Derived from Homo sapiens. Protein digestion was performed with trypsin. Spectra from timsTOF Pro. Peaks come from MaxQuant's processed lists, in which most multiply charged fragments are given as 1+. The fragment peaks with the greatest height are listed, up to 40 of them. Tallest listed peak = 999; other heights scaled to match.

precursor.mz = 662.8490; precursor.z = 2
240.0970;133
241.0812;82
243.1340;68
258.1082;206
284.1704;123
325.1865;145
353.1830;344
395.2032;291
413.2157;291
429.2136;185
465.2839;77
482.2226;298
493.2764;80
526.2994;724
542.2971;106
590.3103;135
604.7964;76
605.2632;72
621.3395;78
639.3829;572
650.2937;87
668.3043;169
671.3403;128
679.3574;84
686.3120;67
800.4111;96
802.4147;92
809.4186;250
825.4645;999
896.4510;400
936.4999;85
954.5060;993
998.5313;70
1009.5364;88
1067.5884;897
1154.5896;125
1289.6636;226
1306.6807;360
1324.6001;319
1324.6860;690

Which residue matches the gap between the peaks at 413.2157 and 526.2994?
Peak-to-peak difference 113.0837; matches leucine or isoleucine (L/I), residue mass 113.0841.

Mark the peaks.
b2-18 at 240.0970, b2-17 at 241.0812, internal IE at 243.1340, b2 at 258.1082, y2 at 284.1704, b3-18 at 353.1830, y3-18 at 395.2032, y3 at 413.2157, internal IEW at 429.2136, b4-18 at 482.2226, internal LIEH at 493.2764, y4 at 526.2994, internal IEWL at 542.2971, y5 at 639.3829, b5-18 at 668.3043, b5 at 686.3120, y6 at 825.4645, y7-18 at 936.4999, y7 at 954.5060, y8 at 1067.5884, precursor at 1324.6860

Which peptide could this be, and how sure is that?
EQIEWLIEHK [confident, 99%]

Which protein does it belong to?
Cullin-5 (CUL5, Q93034), residues 755 to 764.

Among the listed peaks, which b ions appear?
b2 and b5.

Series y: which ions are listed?
y2, y3, y4, y5, y6, y7 and y8.

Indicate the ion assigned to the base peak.
The ion observed at m/z 825.4645 is y6. It represents the last 6 residues (WLIEHK), charge 1+.